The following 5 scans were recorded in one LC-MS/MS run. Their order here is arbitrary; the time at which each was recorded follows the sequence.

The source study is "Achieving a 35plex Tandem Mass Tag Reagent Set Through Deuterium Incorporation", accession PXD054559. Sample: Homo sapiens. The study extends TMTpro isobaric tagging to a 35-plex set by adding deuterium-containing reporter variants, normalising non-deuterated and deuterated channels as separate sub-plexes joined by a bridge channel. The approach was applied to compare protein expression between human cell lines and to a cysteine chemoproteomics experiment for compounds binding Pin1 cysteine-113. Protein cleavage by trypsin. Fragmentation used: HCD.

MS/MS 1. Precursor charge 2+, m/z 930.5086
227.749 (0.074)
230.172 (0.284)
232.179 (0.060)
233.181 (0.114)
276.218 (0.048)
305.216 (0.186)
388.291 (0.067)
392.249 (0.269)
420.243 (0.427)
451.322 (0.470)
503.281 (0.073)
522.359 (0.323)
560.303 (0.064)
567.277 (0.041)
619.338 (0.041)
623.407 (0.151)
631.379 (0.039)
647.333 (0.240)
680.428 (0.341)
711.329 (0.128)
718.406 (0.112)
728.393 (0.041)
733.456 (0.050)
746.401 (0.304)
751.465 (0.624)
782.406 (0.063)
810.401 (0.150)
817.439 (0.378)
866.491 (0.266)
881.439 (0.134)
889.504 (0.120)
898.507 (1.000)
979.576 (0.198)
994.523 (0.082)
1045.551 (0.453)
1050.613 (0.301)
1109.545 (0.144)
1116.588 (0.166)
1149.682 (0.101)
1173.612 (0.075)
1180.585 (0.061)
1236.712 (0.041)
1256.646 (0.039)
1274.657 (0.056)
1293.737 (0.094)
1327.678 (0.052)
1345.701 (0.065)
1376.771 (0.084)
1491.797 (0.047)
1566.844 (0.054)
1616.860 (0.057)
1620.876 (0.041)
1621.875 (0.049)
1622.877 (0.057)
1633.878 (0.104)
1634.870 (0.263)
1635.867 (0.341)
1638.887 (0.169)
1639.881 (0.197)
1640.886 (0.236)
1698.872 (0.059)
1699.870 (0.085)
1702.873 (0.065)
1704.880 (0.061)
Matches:
1. [+304.2071]-DM[+15.9949]GSVALDAGTAK[+304.2071], 99%
Explained peaks: prec-CH4SO++ 898.507 | y5 751.465 | y1 451.322 | b8-CH4SO 1045.551 | b1 420.243 | b6-CH4SO 817.439 | y4 680.428 | y2 522.359 | b5-CH4SO 746.401 | y8 1050.613 | a1 392.249 | y6 866.491 | b4-CH4SO 647.333 | y7 979.576 | cleaved tag 305.216 | b9-CH4SO 1116.588 | y3 623.407 | b5 810.401 | b8 1109.545 | b6 881.439 | b4 711.329 | y9 1149.682 | y11 1293.737 | y12-CH4SO 1376.771 | b7 994.523 | b10-CH4SO 1173.612 | b2-CH4SO 503.281 | b12-CH4SO 1345.701 | b3-CH4SO 560.303 | a5 782.406 | b9 1180.585 | b11-CH4SO 1274.657 | y5-H2O 733.456 | y10 1236.712 | b2 567.277
RT (min): 31.9

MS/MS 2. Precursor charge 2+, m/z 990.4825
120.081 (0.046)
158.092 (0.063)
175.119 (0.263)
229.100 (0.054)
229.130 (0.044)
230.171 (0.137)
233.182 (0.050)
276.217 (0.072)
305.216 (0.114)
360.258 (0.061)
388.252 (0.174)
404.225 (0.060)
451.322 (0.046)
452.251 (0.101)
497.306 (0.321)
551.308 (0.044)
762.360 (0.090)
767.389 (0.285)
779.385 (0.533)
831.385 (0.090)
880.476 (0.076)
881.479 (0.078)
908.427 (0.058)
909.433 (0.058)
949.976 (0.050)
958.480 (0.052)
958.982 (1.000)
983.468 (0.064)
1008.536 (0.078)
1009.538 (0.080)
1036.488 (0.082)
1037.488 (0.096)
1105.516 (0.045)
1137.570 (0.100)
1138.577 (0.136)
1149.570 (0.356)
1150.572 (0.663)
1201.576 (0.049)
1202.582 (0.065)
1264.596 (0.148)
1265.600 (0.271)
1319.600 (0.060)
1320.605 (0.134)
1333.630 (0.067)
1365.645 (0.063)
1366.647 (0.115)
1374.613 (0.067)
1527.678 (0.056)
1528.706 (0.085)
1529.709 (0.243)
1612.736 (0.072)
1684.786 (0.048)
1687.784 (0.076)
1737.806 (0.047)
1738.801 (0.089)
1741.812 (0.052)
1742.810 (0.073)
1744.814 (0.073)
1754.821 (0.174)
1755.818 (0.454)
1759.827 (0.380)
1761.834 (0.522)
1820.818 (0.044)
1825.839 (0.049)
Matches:
1. [+304.2071]-M[+15.9949]YTDIQEPMFSAAR, 99%
Explained peaks: y7 779.385 | y10 1149.570 | b4-CH4SO 767.389 | y1 175.119 | y11 1264.596 | b7-CH4SO isotope 1138.577 | cleaved tag 305.216 | b1 452.251 | b7-CH4SO 1137.570 | y9 isotope 1037.488 | y7-NH3 762.360 | b4 831.385 | y13 1528.706 | y9 1036.488 | b6-CH4SO isotope 1009.538 | b6-CH4SO 1008.536 | b5-CH4SO isotope 881.479 | b5-CH4SO 880.476 | b7 isotope 1202.582 | y1-NH3 158.092 | y12 1365.645 | y4 404.225 | y8 isotope 909.433 | y8 908.427 | prec-CH4SO++ 958.480 | b7 1201.576 | immonium F 120.081 | y2-NH3 229.130
RT (min): 53.5

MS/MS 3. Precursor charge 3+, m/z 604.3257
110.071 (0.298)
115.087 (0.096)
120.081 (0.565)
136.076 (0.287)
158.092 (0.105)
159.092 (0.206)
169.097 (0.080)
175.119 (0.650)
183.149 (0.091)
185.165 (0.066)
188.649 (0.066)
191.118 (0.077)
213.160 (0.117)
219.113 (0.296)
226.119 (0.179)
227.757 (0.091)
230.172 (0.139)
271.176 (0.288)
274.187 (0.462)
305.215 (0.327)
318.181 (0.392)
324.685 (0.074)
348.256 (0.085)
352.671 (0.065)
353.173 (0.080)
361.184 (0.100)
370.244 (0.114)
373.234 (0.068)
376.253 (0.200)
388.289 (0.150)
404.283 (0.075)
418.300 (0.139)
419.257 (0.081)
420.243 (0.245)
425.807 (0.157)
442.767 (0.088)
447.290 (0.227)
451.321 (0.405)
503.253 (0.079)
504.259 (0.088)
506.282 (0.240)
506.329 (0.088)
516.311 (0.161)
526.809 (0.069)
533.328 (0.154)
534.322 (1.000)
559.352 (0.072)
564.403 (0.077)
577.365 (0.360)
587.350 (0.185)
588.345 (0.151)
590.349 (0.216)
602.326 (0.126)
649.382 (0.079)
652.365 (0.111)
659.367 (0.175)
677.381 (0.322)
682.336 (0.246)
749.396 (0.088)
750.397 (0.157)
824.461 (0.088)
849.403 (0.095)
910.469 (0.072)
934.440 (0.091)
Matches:
1. [+304.2071]-DLGSLNGTFVNDVR, 99%
Explained peaks: y1 175.119 | immonium F 120.081 | y2 274.187 | cleaved tag 305.215 | b4 677.381 | b1 420.243 | b3 590.349 | b4-H2O 659.367 | b2 533.328 | y5 602.326 | y1-NH3 158.092 | y6 749.396 | a4 649.382 | y4 503.253
RT (min): 60.5

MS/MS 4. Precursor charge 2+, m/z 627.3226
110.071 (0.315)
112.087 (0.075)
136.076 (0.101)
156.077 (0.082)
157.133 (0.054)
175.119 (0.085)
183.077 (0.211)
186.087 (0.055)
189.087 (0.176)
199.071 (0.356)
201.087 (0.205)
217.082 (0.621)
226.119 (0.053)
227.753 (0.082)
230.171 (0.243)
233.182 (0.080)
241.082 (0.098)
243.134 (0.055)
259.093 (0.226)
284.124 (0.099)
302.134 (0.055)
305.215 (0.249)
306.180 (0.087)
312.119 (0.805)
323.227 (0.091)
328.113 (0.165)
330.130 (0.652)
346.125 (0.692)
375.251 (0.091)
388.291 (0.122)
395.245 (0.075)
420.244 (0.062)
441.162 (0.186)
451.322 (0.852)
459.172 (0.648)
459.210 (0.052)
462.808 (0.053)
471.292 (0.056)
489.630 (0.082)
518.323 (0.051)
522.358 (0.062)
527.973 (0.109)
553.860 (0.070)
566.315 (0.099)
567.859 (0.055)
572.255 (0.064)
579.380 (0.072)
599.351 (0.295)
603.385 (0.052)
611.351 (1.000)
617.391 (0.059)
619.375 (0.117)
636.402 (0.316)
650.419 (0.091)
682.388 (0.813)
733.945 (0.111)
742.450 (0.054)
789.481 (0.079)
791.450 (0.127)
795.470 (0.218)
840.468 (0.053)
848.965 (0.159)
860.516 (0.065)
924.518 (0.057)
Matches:
1. [+42.0106]-ASEELAC[+57.0215]K[+304.2071], 99%
Explained peaks: y2 611.351 | y1 451.322 | y3 682.388 | b3-H2O 312.119 | int(SEE) 346.125 | b3 330.130 | b4 459.172 | int(SE) 217.082 | int(SE-H2O) 199.071 | cleaved tag 305.215 | int(EE) 259.093 | y4 795.470 | b2-H2O 183.077 | b2 201.087 | b4-H2O 441.162 | int(SE-CO) 189.087 | int(SEE-H2O) 328.113 | int(EE-H2O) 241.082 | b5 572.255 | y5 924.518 | int(EL) 243.134 | a3 302.134 | int(SEEL) 459.210
RT (min): 25.9

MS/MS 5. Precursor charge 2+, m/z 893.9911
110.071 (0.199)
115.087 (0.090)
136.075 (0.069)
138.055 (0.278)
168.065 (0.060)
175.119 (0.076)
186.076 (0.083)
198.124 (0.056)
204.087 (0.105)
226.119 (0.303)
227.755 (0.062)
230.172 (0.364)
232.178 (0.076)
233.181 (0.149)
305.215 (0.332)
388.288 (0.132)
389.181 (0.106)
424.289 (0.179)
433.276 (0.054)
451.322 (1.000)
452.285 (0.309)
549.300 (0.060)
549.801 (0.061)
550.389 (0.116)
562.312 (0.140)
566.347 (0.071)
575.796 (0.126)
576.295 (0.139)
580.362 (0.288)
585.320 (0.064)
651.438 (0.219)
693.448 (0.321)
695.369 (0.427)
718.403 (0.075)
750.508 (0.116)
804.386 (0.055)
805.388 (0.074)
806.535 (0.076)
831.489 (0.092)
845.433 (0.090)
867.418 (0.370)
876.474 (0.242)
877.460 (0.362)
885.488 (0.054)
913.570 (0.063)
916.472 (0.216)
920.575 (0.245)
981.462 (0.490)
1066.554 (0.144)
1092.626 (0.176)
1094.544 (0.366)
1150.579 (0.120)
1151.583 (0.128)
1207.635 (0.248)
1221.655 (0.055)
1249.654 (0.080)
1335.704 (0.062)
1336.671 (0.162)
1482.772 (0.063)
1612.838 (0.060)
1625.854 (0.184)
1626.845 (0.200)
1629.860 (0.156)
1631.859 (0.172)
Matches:
1. [+304.2071]-FQDGDNILEK[+304.2071], 90%
Explained peaks: y1 451.322 | b6 981.462 | b3 695.369 | b5 867.418 | b7 1094.544 | cleaved tag 305.215 | y3 693.448 | b1 452.285 | y2 580.362 | b8 1207.635 | y5 920.575 | a1 424.289 | y7 1092.626 | b9 1336.671 | a7 1066.554 | y4 806.535 | y9 1335.704 | prec-NH3++ 885.488
RT (min): 55.5